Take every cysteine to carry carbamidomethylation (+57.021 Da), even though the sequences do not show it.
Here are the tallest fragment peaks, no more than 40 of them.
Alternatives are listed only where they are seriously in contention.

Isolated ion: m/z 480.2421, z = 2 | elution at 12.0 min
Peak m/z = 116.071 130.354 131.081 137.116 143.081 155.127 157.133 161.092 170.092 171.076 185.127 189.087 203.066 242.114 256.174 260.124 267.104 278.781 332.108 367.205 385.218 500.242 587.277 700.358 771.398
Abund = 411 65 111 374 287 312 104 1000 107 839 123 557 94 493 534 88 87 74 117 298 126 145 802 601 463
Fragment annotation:
m/z 155.127: y1
m/z 256.174: y2
m/z 385.218: y3
m/z 500.242: y4
m/z 587.277: y5
m/z 700.358: y6
m/z 771.398: y7
m/z 189.087: b2
m/z 260.124: b3
m/z 137.116: y1-H2O
m/z 367.205: y3-H2O
m/z 171.076: b2-H2O
m/z 242.114: b3-H2O
m/z 161.092: a2
m/z 157.133: AL-CO internal
m/z 185.127: AL internal
m/z 203.066: SD internal
m/z 332.108: SDE internal
Proposed sequence: TSALSDETK[Label:13C(6)15N(2)]
Est. probability: 0.99
Modified residues: a heavy SILAC label on K9; Theoretical neutral mass: 958.4699 Da; Precursor error: -0.2 ppm; Share of listed intensity explained: 86%; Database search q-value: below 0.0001; Protein match: DNA-dependent protein kinase catalytic subunit (PRKDC, P78527); Location: 802-810; Taxon: Homo sapiens

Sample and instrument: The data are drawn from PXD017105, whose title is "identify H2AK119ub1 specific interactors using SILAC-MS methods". Sample organism: Homo sapiens. Peptides were produced with trypsin as the protease. Instrument: Q Exactive; fragmentation: HCD.